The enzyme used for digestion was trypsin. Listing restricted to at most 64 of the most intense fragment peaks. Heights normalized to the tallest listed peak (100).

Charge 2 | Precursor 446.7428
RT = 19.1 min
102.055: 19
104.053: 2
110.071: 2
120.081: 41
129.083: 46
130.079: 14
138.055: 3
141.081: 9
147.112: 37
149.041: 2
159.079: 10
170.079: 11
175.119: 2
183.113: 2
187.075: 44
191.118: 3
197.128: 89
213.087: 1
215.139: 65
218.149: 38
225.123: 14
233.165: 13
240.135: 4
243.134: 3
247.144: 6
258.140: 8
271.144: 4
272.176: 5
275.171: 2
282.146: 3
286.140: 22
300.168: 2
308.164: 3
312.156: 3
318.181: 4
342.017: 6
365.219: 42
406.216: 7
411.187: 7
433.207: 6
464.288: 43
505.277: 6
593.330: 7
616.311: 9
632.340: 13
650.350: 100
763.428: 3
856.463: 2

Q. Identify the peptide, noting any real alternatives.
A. EIGEVFAK (very strong, 99%)

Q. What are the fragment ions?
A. 650.350 y6 | 215.139 a2 | 464.288 y4 | 365.219 y3 | 120.081 immonium F | 218.149 y2 | 147.112 y1 | 286.140 int. GEV | 102.055 a1 | 225.123 b2-H2O | 632.340 y6-H2O | 411.187 b4-H2O | 593.330 y5 | 247.144 int. VF | 433.207 int. GEVF | 318.181 int. VFA | 763.428 y7 | 243.134 b2 | 282.146 b3-H2O

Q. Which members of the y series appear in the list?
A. y1, y2, y3, y4, y5, y6 and y7.